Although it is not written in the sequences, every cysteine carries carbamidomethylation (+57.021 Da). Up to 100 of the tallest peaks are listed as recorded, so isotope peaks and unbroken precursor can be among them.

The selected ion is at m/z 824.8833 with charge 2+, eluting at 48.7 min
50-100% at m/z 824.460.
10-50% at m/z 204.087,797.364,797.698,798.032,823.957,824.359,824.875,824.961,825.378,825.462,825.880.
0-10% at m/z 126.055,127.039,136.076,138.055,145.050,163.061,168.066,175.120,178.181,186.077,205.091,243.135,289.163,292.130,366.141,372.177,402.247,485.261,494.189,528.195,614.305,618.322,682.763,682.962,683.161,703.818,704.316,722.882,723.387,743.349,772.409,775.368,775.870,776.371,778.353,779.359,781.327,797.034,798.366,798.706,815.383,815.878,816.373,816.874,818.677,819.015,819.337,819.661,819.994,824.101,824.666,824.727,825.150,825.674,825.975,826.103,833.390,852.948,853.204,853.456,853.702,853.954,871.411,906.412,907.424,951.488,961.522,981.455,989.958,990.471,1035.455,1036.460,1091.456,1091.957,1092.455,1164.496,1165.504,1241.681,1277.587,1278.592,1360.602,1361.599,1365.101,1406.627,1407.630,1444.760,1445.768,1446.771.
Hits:
#1 IEELEEQCSEINR (prob. 99%)
Mods: only the fixed ones
Calculated monoisotopic mass: 1647.7410 Da
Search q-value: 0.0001
Source protein: Homer protein homolog 2 (Homer2, Q9QWW1)
Species: Mus musculus
Precursor neutral mass: 1647.752 Da
Stretches of unproven order: I1-E2, S9-E10
What each peak is:
175.120,y1+
243.135,b2+
289.163,y2+
372.177,b3+
402.247,y3+
485.261,b4+
614.305,b5+
618.322,y5+
703.818,y11++
704.316,y11++ 13C
743.349,b6+
778.353,y6+
779.359,y6+ 13C
815.878,p-H2O++
816.373,p-NH3++
816.874,p-NH3++ 13C
824.875,p++
825.378,p++ 13C
825.880,p++ 13C2
871.411,b7+
906.412,y7+
1035.455,y8+
1036.460,y8+ 13C
1164.496,y9+
1165.504,y9+ 13C
1277.587,y10+
1278.592,y10+ 13C
1360.602,b11+
1361.599,b11+ 13C
1406.627,y11+
1407.630,y11+ 13C

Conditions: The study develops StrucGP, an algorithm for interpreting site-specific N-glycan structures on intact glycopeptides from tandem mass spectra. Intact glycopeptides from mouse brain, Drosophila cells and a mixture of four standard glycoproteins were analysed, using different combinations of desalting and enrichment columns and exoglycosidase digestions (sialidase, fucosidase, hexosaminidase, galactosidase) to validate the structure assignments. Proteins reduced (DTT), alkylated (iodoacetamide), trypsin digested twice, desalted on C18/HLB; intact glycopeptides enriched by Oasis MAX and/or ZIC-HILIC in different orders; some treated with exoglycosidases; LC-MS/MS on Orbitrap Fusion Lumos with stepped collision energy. Experimental condition: organism: Mus musculus; material: brain; treatment: untreated; extract: MAX glycopeptide enrichment. Proteolysis: trypsin. Spectra from Orbitrap Fusion Lumos, fragmentation method HCD.